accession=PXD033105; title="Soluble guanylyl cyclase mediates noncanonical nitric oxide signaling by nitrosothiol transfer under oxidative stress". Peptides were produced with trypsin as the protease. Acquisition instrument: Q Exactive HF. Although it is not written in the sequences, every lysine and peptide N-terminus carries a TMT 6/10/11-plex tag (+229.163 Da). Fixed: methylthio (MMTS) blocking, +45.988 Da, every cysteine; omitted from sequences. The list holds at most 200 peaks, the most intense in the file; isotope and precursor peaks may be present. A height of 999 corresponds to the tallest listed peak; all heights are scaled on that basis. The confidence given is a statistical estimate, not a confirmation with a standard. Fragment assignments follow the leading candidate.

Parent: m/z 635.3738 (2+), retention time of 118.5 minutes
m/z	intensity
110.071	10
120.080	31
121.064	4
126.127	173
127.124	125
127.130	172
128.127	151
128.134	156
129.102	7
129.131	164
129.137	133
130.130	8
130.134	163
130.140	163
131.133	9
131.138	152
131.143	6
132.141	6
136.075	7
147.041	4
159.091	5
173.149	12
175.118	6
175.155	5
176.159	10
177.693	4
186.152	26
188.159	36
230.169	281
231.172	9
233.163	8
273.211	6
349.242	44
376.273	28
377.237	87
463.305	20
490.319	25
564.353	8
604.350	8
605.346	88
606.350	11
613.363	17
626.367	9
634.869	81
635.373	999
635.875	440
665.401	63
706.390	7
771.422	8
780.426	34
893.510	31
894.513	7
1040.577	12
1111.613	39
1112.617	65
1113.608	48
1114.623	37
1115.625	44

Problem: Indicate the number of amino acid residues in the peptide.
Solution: Its length is 7 residues.

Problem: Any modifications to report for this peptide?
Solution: Nope.

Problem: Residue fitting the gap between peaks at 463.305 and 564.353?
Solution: Here the gap is 101.048, a match for threonine (T) with its residue mass of 101.048.

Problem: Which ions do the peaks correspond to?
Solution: y1 +K = 376.27, y2 +S = 463.31, y3 +T = 564.35, y4 +T = 665.40, y5 +D = 780.43, y6 +I = 893.51, b1 +F = 377.24, b2 +I = 490.32, b3 +D = 605.35, b4 +T = 706.39, a1 = 349.24, precursor-H2O^2+ = 626.37, precursor^2+ = 635.37, immonium F = 120.08, whole tag = 230.17, tag reporter = 126.13, tag reporter = 127.12, tag reporter = 127.13, tag reporter = 128.13, tag reporter = 128.13, tag reporter = 129.13, tag reporter = 129.14, tag reporter = 130.13, tag reporter = 130.13, tag reporter = 130.14, tag reporter = 131.13, tag reporter = 131.14, tag reporter = 131.14, tag reporter 13C = 132.14, whole tag 13C = 231.17, b3 13C = 606.35, precursor^2+ 13C = 635.88, y6 13C = 894.51

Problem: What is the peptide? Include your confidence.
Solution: FIDTTSK
Conf.: 0.99
Close rivals: nothing close

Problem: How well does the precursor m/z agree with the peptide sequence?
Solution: Theoretical m/z 635.3764; mass error -4.1 ppm.